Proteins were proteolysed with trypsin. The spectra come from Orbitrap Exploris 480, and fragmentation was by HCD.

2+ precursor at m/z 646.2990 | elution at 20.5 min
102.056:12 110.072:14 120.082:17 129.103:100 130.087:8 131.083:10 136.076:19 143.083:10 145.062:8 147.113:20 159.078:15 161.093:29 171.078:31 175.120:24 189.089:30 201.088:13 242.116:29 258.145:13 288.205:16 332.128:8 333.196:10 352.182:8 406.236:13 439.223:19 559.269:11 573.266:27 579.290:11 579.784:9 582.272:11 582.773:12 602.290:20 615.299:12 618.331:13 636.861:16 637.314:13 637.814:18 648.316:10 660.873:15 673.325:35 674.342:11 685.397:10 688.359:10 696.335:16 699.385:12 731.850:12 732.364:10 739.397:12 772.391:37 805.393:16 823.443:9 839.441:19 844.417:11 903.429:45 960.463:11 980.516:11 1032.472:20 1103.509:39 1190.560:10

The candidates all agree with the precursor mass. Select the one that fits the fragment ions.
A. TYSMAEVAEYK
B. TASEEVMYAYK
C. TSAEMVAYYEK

C, TSAEMVAYYEK.

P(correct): 99%
Assigned peaks: 102.056 imm E; 129.103 y1-H2O; 130.087 y1-NH3; 136.076 imm Y; 147.113 y1; 161.093 a2; 171.078 b2-H2O; 189.089 b2; 242.116 b3-H2O; 258.145 y2-H2O; 332.128 internal AEM; 439.223 y3; 602.290 y4; 673.325 y5; 772.391 y6; 903.429 y7; 1032.472 y8; 1103.509 y9; 1190.560 y10